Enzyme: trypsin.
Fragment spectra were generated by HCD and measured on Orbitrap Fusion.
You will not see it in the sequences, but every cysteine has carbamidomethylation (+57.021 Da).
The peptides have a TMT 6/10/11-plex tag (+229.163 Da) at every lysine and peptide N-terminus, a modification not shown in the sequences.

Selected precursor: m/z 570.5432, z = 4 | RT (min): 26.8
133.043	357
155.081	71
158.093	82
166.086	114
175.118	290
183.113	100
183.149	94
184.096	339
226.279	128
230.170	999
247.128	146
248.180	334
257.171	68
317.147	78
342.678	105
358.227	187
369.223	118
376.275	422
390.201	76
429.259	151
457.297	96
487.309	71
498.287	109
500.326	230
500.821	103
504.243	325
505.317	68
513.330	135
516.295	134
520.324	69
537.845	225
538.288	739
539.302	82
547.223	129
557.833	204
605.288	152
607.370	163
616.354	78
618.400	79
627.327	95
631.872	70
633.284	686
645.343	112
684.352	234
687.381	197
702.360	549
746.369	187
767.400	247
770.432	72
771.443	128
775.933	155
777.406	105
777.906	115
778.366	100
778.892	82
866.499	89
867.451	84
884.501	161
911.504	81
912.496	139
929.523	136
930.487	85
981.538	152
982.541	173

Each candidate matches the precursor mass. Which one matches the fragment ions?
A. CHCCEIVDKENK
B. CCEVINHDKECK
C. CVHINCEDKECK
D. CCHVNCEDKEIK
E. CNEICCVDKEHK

E fits best.

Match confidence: 99%
Peak identities: 133.043: immonium C(cam), 230.170: tag ion, 257.171: y2^2+, 376.275: y1, 390.201: b1, 500.326: y4^2+, 504.243: b2, 513.330: y2, 557.833: y5^2+, 605.288: a3, 607.370: y6^2+, 633.284: b3, 687.381: y7^2+, 746.369: b4, 767.400: y8^2+